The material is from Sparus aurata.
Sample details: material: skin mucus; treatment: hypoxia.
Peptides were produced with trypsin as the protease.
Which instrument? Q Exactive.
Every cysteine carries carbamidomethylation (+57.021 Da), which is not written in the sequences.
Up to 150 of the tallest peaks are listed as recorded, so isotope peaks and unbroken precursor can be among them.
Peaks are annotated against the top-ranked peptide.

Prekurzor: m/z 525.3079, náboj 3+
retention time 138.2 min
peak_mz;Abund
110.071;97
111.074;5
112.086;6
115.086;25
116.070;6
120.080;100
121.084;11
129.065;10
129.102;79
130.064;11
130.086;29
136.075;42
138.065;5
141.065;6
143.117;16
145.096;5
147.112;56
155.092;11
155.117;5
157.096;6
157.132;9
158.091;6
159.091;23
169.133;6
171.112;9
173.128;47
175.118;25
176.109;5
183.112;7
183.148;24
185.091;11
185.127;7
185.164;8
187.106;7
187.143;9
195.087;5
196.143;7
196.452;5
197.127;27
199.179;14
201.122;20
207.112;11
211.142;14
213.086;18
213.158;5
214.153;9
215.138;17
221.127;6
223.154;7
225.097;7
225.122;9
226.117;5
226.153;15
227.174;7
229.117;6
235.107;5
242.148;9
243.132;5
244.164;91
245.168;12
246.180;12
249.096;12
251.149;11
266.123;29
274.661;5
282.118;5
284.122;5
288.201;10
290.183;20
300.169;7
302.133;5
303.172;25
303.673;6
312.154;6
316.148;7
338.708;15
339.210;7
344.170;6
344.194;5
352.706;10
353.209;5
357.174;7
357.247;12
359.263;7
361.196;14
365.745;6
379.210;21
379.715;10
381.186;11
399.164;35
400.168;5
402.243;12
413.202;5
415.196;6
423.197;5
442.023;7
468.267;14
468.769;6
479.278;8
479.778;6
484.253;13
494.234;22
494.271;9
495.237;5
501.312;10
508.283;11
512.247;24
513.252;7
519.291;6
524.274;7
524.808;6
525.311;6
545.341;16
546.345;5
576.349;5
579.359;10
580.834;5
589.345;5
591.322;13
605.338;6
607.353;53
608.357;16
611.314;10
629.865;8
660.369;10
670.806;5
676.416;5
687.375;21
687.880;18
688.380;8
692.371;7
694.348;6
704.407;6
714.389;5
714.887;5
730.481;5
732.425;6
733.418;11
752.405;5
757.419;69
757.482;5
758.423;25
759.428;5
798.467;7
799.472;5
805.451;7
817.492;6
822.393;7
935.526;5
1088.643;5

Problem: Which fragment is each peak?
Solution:
110.071  immonium H
111.074  immonium H isotope
129.102  y(1)-H2O
130.086  y(1)-NH3
147.112  y(1)
159.091  immonium W
199.179  a(2)
227.174  b(2)
246.180  y(2)
282.118  int SHG
352.706  b(7)++
353.209  b(7)++ isotope
359.263  y(3)
379.210  y(6)++
379.715  y(6)++ isotope
381.186  int SHGV
399.164  int PDW
400.168  int PDW isotope
415.196  int DWL
508.283  b(5)
512.247  int LPDW
513.252  int LPDW isotope
545.341  y(4)
546.345  y(4) isotope
579.359  a(6)
589.345  b(6)-H2O
607.353  b(6)
608.357  b(6) isotope
611.314  int PDWLV
660.369  y(5)
704.407  b(7)
757.419  y(6)
758.423  y(6) isotope
759.428  y(6) 2nd isotope
817.492  b(8)

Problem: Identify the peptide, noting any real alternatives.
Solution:
1) LLSHGVPLPDWLVK (0.99)

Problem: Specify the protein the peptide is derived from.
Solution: Nucleoporin 160 (NUP160, A0A671XY80), residues 1304 to 1317.